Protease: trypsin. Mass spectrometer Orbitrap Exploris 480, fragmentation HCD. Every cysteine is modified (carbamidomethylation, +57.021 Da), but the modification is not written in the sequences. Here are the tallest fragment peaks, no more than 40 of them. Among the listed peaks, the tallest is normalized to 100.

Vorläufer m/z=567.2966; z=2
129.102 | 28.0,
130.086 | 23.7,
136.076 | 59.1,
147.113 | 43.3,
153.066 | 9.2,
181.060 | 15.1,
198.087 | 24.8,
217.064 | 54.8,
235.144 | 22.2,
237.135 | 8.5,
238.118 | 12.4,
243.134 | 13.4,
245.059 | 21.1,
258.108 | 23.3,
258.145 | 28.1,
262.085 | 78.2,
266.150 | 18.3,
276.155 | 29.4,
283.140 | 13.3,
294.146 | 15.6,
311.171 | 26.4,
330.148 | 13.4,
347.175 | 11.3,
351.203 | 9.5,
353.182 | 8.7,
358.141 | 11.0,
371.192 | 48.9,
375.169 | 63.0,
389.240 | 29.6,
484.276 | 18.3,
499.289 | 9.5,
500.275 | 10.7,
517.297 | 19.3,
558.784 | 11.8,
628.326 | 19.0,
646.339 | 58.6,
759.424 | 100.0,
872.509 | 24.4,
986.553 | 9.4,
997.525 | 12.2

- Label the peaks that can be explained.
  * 147.11 = y1
* 276.16 = y2
* 389.24 = y3
* 517.30 = y4
* 646.34 = y5
* 759.42 = y6
* 872.51 = y7
* 986.55 = y8
* 262.09 = b2
* 375.17 = b3
* 129.10 = y1-H2O
* 130.09 = y1-NH3
* 258.15 = y2-H2O
* 499.29 = y4-H2O
* 500.28 = y4-NH3
* 628.33 = y5-H2O
* 198.09 = b2-CH4SO
* 245.06 = b2-NH3
* 311.17 = b3-CH4SO
* 358.14 = b3-NH3
* 347.18 = a3
* 558.78 = precursor-NH3^2
* 243.13 = internal-IE
* 258.11 = internal-EQ
* 353.18 = internal-IEQ-H2O
* 371.19 = internal-IEQ
* 484.28 = internal-IIEQ

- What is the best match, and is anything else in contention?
  #1 M[Oxidation]NIIEQIEK, 99%

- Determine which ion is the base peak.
  It is y6 at m/z 759.424: the last 6 residues (IEQIEK), charge 1+.